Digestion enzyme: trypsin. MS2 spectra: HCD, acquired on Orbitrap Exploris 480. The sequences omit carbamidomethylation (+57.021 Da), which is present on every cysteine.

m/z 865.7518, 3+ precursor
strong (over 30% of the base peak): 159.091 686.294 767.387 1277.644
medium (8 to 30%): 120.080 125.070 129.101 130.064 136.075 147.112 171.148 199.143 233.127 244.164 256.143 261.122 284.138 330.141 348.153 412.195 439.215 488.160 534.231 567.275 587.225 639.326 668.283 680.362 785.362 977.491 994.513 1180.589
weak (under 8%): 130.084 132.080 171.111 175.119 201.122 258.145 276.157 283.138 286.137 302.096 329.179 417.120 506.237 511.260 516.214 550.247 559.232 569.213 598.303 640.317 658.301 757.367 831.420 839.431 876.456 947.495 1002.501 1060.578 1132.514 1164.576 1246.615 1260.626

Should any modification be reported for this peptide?
Yes, specifically deamidation on N3.

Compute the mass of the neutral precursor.
With 1.00728 as the proton mass, (m/z − 1.00728) × 3 = 2594.234 Da.

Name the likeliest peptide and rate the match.
VVN(deam)GEDAVPYSWPWQVSLQYEK
ID confidence: 90%

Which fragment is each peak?
  147.112 y1
  276.157 y2
  439.215 y3
  567.275 y4
  284.138 y4++
  680.362 y5
  767.387 y6
  994.513 y8
  1180.589 y9
  1277.644 y10
  639.326 y10++
  199.143 b2
  686.294 b7
  785.362 b8
  1132.514 b11
  129.101 y1-H2O
  130.084 y1-NH3
  258.145 y2-H2O
  550.247 y4-NH3
  977.491 y8-NH3
  1260.626 y10-NH3
  668.283 b7-H2O
  171.148 a2
  658.301 a7
  757.367 a8
  171.111 int. AV
  201.122 int. SL
  233.127 int. PY-CO
  261.122 int. PY
  286.137 int. DAV
  302.096 int. N(deam)GE
  329.179 int. SLQ
  330.141 int. PYS-H2O
  348.153 int. PYS
  412.195 int. PWQ
  417.120 int. N(deam)GED
  511.260 int. PWQV
  534.231 int. PYSW
  136.075 imm(Y)
  159.091 imm(W)